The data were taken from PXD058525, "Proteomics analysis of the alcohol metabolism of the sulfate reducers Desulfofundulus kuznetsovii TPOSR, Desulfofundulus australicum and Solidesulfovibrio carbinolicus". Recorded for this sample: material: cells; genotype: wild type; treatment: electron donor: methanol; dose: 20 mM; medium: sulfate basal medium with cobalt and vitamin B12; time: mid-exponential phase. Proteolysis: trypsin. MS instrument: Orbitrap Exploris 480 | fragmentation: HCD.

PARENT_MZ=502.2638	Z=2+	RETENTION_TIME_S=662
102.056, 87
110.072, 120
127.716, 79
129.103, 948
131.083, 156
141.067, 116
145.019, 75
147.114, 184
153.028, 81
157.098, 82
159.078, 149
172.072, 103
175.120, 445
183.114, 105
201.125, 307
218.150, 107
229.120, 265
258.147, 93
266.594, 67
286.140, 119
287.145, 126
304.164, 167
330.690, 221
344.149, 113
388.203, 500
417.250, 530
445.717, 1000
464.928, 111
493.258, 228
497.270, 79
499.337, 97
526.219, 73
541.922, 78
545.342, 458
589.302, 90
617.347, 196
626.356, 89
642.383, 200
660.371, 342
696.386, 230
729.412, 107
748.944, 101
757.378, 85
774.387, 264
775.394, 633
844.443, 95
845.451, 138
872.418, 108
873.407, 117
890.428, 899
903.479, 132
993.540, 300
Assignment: LDDDKLER
Assignment confidence: 90%
Monoisotopic mass: 1002.4982 Da | Precursor error: +14.8 ppm | Explained intensity: 55% | Bonds covered: 7 of 7 | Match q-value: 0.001 | Order not fixed by the main ion series: none
Marked peaks:
ion	m/z
y1	175.120
y2	304.164
y3	417.250
y4	545.342
y5	660.371
y5^2+	330.690
y6	775.394
y6^2+	388.203
y7	890.428
y7^2+	445.717
b2	229.120
b3	344.149
y7-18	872.418
y7-17	873.407
a2	201.125
parent-18^2+	493.258
Imm-E	102.056